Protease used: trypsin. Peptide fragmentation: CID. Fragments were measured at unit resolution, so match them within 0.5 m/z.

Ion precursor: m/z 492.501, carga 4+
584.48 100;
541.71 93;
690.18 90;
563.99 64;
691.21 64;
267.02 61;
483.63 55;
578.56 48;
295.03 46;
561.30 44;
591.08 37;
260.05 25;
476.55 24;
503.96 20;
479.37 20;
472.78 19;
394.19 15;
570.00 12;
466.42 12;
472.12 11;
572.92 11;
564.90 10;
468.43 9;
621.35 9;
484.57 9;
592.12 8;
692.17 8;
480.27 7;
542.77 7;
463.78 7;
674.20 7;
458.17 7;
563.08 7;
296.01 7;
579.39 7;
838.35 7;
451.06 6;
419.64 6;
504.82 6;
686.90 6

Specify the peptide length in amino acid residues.
The peptide is 17 residues long.

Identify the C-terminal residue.
K (lysine).

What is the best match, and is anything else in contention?
DTQLHLDDALRGQEDLK, 99%

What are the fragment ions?
260.05 y2 | 458.17 b4 | 503.96 y13³⁺ or y4 | 541.71 y14³⁺ | 570.00 b15³⁺ | 572.92 y10²⁺ | 584.48 y15³⁺ | 621.35 y11-H2O²⁺ | 686.90 y12²⁺

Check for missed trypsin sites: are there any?
The count is 1, after R11.

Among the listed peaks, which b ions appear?
b4 and b15.

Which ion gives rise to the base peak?
At m/z 584.48: y15³⁺, corresponding to the last 15 residues (QLHLDDALRGQEDLK), charge 3+.